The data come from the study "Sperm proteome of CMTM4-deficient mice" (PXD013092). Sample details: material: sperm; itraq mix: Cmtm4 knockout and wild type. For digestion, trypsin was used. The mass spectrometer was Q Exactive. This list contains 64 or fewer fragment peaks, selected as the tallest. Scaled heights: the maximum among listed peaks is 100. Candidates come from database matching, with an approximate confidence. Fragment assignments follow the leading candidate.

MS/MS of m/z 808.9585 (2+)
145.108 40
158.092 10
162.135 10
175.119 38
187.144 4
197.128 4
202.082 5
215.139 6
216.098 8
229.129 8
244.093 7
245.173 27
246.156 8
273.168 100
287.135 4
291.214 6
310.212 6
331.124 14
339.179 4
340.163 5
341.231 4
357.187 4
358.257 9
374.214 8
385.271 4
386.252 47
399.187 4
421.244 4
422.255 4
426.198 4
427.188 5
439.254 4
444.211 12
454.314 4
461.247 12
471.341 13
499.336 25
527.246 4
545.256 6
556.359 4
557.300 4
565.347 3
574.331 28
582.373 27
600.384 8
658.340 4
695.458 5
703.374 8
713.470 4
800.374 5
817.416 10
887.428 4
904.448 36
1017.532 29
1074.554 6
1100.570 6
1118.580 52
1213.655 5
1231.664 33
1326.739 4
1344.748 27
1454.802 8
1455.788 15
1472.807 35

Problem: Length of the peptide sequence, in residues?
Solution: Residues: 13.

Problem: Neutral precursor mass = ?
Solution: The expression (m/z − 1.00728) × 2 evaluates to 1615.902 Da.

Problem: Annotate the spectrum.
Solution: 175.119: y1 +R, 246.156: y2 +A, 374.214: y3 +Q, 461.247: y4 +S, 574.331: y5 +L, 703.374: y6 +E, 817.416: y7 +N, 904.448: y8 +S, 1017.532: y9 +L, 1118.580: y10 +T, 1231.664: y11 +L, 1344.748: y12 +L, 273.168: b1 +(itraq4)-Q, 386.252: b2 +L, 499.336: b3 +L, 600.384: b4 +T, 713.470: b5 +L, 158.092: y1-NH3, 229.129: y2-NH3, 357.187: y3-NH3, 557.300: y5-NH3, 887.428: y8-NH3, 444.211: y8-NH3^2, 1100.570: y10-H2O, 1213.655: y11-H2O, 1326.739: y12-H2O, 582.373: b4-H2O, 695.458: b5-H2O, 245.173: a1, 358.257: a2, 471.341: a3, 187.144: int LT-CO, 197.128: int LT-H2O, 202.082: int SN, 215.139: int LT, 216.098: int SQ, 244.093: int NE, 287.135: int SQA, 331.124: int SNE, 145.108: tag ion

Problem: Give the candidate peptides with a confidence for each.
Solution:
#1 (itraq4)-QLLTLSNELSQAR: 99%